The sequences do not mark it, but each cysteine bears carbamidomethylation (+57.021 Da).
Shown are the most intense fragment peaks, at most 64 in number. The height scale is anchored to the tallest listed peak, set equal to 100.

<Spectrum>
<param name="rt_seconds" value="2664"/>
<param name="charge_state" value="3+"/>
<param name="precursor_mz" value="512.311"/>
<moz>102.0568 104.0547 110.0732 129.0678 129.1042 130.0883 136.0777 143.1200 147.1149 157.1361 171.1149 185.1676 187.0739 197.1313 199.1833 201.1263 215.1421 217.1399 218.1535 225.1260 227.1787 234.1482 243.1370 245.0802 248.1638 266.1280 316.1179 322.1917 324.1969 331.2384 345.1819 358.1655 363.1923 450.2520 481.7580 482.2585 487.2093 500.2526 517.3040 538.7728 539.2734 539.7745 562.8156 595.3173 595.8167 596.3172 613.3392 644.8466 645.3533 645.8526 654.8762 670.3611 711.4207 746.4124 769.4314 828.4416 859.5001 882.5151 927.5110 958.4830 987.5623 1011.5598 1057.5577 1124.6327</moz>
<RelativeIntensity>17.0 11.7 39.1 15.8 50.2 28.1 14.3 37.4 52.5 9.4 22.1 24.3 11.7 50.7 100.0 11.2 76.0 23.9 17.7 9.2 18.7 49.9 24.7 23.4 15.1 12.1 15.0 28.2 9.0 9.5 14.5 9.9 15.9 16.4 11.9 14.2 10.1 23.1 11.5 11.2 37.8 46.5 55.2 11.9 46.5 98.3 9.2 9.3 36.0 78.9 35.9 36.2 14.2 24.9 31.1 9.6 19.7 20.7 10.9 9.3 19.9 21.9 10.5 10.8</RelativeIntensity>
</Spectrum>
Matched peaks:
| m/z | ion |
|---|---|
| 147.1149 | y1 +K |
| 218.1535 | y2 +A |
| 331.2384 | y3 +L |
| 517.3040 | y5 +GE |
| 746.4124 | y7 +TQ |
| 859.5001 | y8 +I |
| 987.5623 | y9 +Q |
| 1124.6327 | y10 +H |
| 562.8156 | y10^2 |
| 654.8762 | y12^2 +AL |
| 711.4207 | y13^2 +I |
| 227.1787 | b2 +LI |
| 129.1042 | y1-H2O |
| 130.0883 | y1-NH3 |
| 201.1263 | y2-NH3 |
| 199.1833 | a2 |
| 322.1917 | ALH internal |
| 450.2520 | ALHQ internal |
| 102.0568 | Imm-E |
| 110.0732 | Imm-H |
Top hit: LIALHQITQGELAK
Chance of being right: 0.99
Chemical formula: C69H119N19O20
Explained intensity: 35%
Bond coverage: 10 of 13
Source protein: DNA-binding protein Spo0J-like (noc, A0A1D2JYU8)
Residues: 139-152
Taxon: Brochothrix thermosphacta
Stretches of unproven order: A3-L4, T8-Q9, G10-E11

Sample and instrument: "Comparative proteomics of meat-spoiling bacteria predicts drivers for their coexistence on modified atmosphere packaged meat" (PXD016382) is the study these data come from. Experimental condition: material: bacterial cells; medium: meat simulation medium; time: exponential growth phase. Enzymatic digestion was performed using trypsin. MS2 spectra: HCD, acquired on Q Exactive HF-X.